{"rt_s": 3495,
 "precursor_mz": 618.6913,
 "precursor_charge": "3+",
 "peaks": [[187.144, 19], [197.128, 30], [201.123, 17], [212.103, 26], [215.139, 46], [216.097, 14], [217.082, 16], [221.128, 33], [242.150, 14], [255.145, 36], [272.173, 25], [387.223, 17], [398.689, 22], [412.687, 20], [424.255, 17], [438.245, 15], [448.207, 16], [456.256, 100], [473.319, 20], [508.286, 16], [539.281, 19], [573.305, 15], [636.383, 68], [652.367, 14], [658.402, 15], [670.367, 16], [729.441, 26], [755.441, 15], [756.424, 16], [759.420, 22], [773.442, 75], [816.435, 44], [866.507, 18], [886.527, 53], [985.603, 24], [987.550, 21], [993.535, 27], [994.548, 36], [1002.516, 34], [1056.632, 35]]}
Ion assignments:
y2-17 201.123
a2 215.139
y6^2 387.223
b4-18 424.255
y4 473.319
b5-18 539.281
y5 636.383
b6-18 652.367
y6 773.442
y7 886.527
y8 985.603
y9 1056.632
Candidate: ELKADLQAVLHYVRAK - good
Modified residues: none | Mass error: -0.1 ppm | Backbone bonds with an ion: 6 of 15 | From protein: Uncharacterized protein (LMXM_22_0730, E9AVQ7) | Taxon: Leishmania mexicana | Precursor neutral mass: 1853.052 Da | Stretches of unproven order: E1-Q7, V13-K16

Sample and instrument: Organism(s): Leishmania mexicana MHOM/GT/2001/U1103. Sample conditions: strain: MHOM/GT/2001/U1103 Cas9 T7; material: flagellar skeletons (axonemes) of promastigotes; genotype: parental (Cas9 T7); extract: detergent- and salt-insoluble flagellar skeleton fraction. Digestion protease: trypsin. Fragmentation was carried out by HCD, with Q Exactive as the instrument.